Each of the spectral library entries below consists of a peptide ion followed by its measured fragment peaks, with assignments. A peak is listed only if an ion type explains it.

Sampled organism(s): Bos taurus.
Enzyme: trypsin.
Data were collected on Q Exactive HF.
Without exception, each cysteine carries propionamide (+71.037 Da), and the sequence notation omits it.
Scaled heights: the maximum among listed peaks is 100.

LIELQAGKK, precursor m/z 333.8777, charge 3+
m/z: 74.061 int: 1 id: y1(2+); m/z: 84.045 int: 10 id: E-H2O immonium; m/z: 84.081 int: 10 id: K-NH3 immonium; m/z: 86.097 int: 100 id: L/I immonium; m/z: 101.071 int: 5 id: Q immonium;
m/z: 102.055 int: 9 id: E immonium; m/z: 129.102 int: 14 id: y1-H2O; m/z: 130.086 int: 4 id: y1-NH3; m/z: 147.113 int: 9 id: y1; m/z: 186.123 int: 4 id: GK internal;
m/z: 199.180 int: 21 id: a2; m/z: 215.139 int: 10 id: IE-CO internal; m/z: 225.124 int: 3 id: IE-H2O internal; m/z: 227.175 int: 5 id: b2; m/z: 242.150 int: 2 id: LQ internal;
m/z: 243.133 int: 5 id: IE internal; m/z: 257.160 int: 3 id: AGK internal; m/z: 257.653 int: 3 id: y5-NH3(2+); m/z: 275.209 int: 1 id: y2; m/z: 322.709 int: 2 id: y6(2+);
m/z: 332.229 int: 3 id: y3; m/z: 356.218 int: 2 id: b3; m/z: 378.224 int: 10 id: y7-H2O(2+); m/z: 387.230 int: 1 id: y7(2+); m/z: 403.266 int: 8 id: y4;
m/z: 443.775 int: 3 id: y8(2+); m/z: 514.299 int: 5 id: y5-NH3; m/z: 531.326 int: 3 id: y5; m/z: 644.409 int: 6 id: y6; m/z: 773.455 int: 2 id: y7
Confidence: 99%

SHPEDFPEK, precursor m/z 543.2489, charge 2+
m/z: 129.102 int: 7 id: y1-H2O; m/z: 130.087 int: 5 id: y1-NH3; m/z: 147.113 int: 9 id: y1; m/z: 197.103 int: 13 id: a2; m/z: 207.088 int: 6 id: b2-H2O;
m/z: 225.098 int: 100 id: b2; m/z: 373.207 int: 19 id: y3; m/z: 431.202 int: 6 id: y7(2+); m/z: 489.194 int: 7 id: PEDF internal; m/z: 520.271 int: 12 id: y4;
m/z: 635.295 int: 6 id: y5; m/z: 713.289 int: 5 id: b6; m/z: 861.396 int: 44 id: y7
Confidence: 99%

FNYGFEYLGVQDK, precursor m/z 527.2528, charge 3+
m/z: 120.081 int: 45 id: F immonium; m/z: 129.102 int: 21 id: y1-H2O; m/z: 130.087 int: 9 id: y1-NH3; m/z: 136.076 int: 100 id: Y immonium; m/z: 147.112 int: 12 id: y1;
m/z: 244.093 int: 18 id: QD internal; m/z: 262.115 int: 10 id: b2; m/z: 372.189 int: 14 id: y3-H2O; m/z: 373.170 int: 12 id: y3-NH3; m/z: 390.200 int: 15 id: y3;
m/z: 489.265 int: 14 id: y4; m/z: 546.288 int: 91 id: y5; m/z: 659.370 int: 21 id: y6; m/z: 741.285 int: 9 id: b6-NH3
Confidence: 99%

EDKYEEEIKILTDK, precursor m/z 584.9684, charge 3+
m/z: 129.102 int: 83 id: y1-H2O; m/z: 130.087 int: 25 id: y1-NH3; m/z: 136.076 int: 17 id: Y immonium; m/z: 147.112 int: 26 id: y1; m/z: 217.083 int: 5 id: a2;
m/z: 350.714 int: 5 id: y6-NH3(2+); m/z: 359.231 int: 6 id: y6(2+); m/z: 363.186 int: 7 id: y3; m/z: 476.270 int: 16 id: y4; m/z: 518.226 int: 9 id: b4-H2O;
m/z: 535.808 int: 6 id: y9-H2O(2+); m/z: 544.810 int: 5 id: y9(2+); m/z: 578.964 int: 100 id: precursor-H2O(3+); m/z: 589.353 int: 29 id: y5; m/z: 600.330 int: 7 id: y10-H2O(2+);
m/z: 647.268 int: 9 id: b5-H2O; m/z: 690.865 int: 19 id: y11(2+); m/z: 717.446 int: 18 id: y6; m/z: 776.302 int: 7 id: b6-H2O; m/z: 1018.440 int: 7 id: b8-H2O;
m/z: 1036.454 int: 6 id: b8
Confidence: 99%

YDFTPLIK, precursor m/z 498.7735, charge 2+
m/z: 70.066 int: 8 id: P immonium; m/z: 74.060 int: 6 id: T immonium; m/z: 84.081 int: 10 id: K-NH3 immonium; m/z: 86.097 int: 50 id: L/I immonium; m/z: 120.081 int: 21 id: F immonium;
m/z: 129.102 int: 11 id: y1-H2O; m/z: 130.086 int: 9 id: y1-NH3; m/z: 136.075 int: 100 id: Y immonium; m/z: 147.113 int: 8 id: y1; m/z: 183.150 int: 5 id: PL-CO internal;
m/z: 211.144 int: 8 id: PL internal; m/z: 251.102 int: 19 id: a2; m/z: 260.198 int: 11 id: y2; m/z: 279.097 int: 14 id: b2; m/z: 470.335 int: 22 id: y4;
m/z: 571.375 int: 5 id: y5; m/z: 700.449 int: 6 id: y6-H2O; m/z: 718.442 int: 6 id: y6; m/z: 833.468 int: 13 id: y7
Confidence: 99%